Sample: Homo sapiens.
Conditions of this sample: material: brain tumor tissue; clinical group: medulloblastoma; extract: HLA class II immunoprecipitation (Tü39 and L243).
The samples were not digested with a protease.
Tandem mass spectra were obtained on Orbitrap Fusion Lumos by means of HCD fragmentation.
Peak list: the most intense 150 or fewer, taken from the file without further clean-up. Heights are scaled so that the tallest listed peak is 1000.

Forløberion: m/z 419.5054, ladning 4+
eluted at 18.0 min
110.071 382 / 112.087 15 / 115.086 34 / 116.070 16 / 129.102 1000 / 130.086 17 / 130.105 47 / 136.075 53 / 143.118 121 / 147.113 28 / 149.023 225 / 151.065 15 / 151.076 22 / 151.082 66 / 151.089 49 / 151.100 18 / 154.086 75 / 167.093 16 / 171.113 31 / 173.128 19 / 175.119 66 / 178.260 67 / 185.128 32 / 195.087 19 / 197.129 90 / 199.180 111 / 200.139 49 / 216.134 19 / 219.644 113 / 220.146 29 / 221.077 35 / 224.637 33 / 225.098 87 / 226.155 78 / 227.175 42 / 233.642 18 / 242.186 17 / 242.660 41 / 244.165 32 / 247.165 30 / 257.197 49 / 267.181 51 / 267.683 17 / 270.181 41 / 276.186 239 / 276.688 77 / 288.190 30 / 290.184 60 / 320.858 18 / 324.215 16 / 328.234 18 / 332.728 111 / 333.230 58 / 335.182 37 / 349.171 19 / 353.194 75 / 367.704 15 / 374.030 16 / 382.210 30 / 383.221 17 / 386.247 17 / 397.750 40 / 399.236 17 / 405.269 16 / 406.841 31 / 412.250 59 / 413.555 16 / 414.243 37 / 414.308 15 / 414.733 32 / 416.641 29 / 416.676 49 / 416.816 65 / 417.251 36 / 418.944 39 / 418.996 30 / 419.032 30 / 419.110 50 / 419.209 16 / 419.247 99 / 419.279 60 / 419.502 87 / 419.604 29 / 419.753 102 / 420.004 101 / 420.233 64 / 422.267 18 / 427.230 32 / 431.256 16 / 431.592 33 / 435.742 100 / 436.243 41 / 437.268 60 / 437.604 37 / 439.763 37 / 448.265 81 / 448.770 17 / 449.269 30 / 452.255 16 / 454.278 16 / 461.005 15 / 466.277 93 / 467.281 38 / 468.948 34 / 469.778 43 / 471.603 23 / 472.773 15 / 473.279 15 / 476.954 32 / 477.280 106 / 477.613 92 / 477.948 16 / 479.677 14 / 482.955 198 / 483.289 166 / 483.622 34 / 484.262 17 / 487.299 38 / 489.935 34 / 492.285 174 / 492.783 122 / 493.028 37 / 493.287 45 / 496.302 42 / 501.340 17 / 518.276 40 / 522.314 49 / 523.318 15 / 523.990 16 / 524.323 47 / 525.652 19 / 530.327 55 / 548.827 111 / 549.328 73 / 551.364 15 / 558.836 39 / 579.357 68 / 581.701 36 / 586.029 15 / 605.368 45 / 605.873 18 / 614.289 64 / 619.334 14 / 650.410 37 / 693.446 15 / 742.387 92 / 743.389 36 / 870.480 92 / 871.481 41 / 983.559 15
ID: HSKIIIIKKGHAKDS
Confidence in the match: secure, 99%
Other possibilities: -
Molecular formula: C75H131N23O20
Precursor error: -0.9 ppm
Bond coverage: 11 of 14
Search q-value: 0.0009
Source protein: Insulin-like growth factor-binding protein 3 (IGFBP3, P17936)
Residues: 169-183
Neutral mass: 1673.992 Da
Assignments: imm. H 110.071 | y2 221.077 | b4-H2O++ 224.637 | b2 225.098 | b4++ 233.642 | b5++ 290.184 | b3-H2O 335.182 | y3 349.171 | b3 353.194 | parent++++ 419.502 | parent++++ isotope 419.753 | parent++++ 2nd isotope 420.004 | y8-NH3++ 427.230 | y8++ 435.742 | y8++ isotope 436.243 | b4-H2O 448.265 | b4-H2O isotope 449.269 | b4 466.277 | b4 isotope 467.281 | y9++ 492.285 | y9++ isotope 492.783 | y9++ 2nd isotope 493.287 | b14+++ 523.990 | y10++ 548.827 | y10++ isotope 549.328 | b10-NH3++ 551.364 | b5 579.357 | y11++ 605.368 | y11++ isotope 605.873 | y6 614.289 | y7 742.387 | y7 isotope 743.389 | y8 870.480 | y8 isotope 871.481 | y9 983.559